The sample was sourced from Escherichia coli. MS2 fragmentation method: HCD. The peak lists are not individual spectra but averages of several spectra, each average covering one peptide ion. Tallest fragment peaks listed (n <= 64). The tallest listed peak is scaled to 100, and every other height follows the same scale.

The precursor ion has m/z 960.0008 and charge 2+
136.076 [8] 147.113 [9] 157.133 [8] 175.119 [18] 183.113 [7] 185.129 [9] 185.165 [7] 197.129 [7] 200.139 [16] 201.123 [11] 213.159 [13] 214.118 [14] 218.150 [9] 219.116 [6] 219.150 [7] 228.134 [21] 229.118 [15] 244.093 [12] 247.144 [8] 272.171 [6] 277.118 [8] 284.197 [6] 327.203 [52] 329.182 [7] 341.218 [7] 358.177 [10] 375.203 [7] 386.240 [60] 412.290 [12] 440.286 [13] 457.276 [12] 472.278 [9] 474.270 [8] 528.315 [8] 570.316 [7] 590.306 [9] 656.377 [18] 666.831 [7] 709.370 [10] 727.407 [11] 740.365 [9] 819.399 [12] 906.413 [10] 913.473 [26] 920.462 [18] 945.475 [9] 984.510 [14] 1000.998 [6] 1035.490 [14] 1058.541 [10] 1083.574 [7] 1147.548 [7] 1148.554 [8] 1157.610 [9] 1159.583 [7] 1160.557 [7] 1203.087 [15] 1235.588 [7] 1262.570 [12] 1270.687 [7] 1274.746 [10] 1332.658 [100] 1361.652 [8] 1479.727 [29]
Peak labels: 147.11 (y1); 183.11 (b2-H2O); 200.14 (y2-H2O); 201.12 (b2); 214.12 (internal AAA); 218.15 (y2); 228.13 (internal VAG); 386.24 (y4); 457.28 (y5); 528.32 (y6); 656.38 (y8); 727.41 (y9); 913.47 (y11); 984.51 (y12); 1083.57 (y13)
Interpretation: SLIM[Oxidation]VFEVAGEAGAAAPAAK
Probability: 99%
Next best: none
Modified residues: oxidation on M4
Protein: Dihydrolipoyllysine-residue acetyltransferase component of pyruvate dehydrogenase complex (aceF, P06959)
Species: Escherichia coli
Order taken from the database: S1-L2, I3-E7, G10-E11, G13-A14, P17-A18